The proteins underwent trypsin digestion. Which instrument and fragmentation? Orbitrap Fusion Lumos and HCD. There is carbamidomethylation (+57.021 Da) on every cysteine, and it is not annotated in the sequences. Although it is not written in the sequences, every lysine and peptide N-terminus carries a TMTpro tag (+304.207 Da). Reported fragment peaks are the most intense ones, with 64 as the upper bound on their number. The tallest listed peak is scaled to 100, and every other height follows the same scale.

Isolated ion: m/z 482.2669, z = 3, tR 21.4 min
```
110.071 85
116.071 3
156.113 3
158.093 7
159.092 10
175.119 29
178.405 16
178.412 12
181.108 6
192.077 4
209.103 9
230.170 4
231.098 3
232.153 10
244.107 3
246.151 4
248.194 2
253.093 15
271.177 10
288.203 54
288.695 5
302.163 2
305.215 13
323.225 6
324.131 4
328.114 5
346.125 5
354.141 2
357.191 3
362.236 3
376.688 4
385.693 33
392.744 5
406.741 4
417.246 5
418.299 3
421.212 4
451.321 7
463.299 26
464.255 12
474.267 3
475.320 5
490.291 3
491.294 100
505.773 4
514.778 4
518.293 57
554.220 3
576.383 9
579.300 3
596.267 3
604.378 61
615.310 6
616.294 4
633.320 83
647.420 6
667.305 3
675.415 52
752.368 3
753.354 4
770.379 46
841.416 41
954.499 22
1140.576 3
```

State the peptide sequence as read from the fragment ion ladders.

The neutral mass of the precursor (m/z 482.2669, 3+) is 1443.779 Da.

Take water plus a proton (19.018) as the start and read the y series from the C-terminus:
y1 175.119: +156.101 = R
y2 288.203: +113.084 = L/I
y3 417.246: +129.043 = E
y4 518.293: +101.047 = T
y5 633.320: +115.027 = D
y6 770.379: +137.059 = H
y7 841.416: +71.037 = A
y8 954.499: +113.083 = L/I
Delta (MH+ - last y): 490.29 = W with the terminal +304.21

b series, N-terminal end first, starting from the mass of a proton (1.007):
b1 491.294: +490.287 = W with the terminal +304.21
b2 604.378: +113.084 = L/I
b3 675.415: +71.037 = A

WIAHDTEIR matches; calculated mass 1443.780 Da. Caveat: nothing in these steps tells L from I.

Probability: 0.99
Peak identities:
m/z 175.12: y1+
m/z 288.20: y2+
m/z 417.25: y3+
m/z 518.29: y4+
m/z 633.32: y5+
m/z 770.38: y6+
m/z 385.69: y6++
m/z 841.42: y7+
m/z 421.21: y7++
m/z 954.50: y8+
m/z 491.29: b1+
m/z 604.38: b2+
m/z 675.42: b3+
m/z 406.74: b4++
m/z 464.26: b5++
m/z 514.78: b6++
m/z 579.30: b7++
m/z 158.09: y1-NH3+
m/z 271.18: y2-NH3+
m/z 615.31: y5-H2O+
m/z 616.29: y5-NH3+
m/z 752.37: y6-H2O+
m/z 753.35: y6-NH3+
m/z 376.69: y6-H2O++
m/z 505.77: b6-H2O++
m/z 463.30: a1+
m/z 576.38: a2+
m/z 647.42: a3+
m/z 181.11: internal AH-CO
m/z 209.10: internal AH
m/z 231.10: internal TE
m/z 253.09: internal HD
m/z 324.13: internal AHD
m/z 328.11: internal DTE-H2O
m/z 346.13: internal DTE
m/z 354.14: internal HDT
m/z 110.07: immonium H
m/z 159.09: immonium W
m/z 305.22: tag ion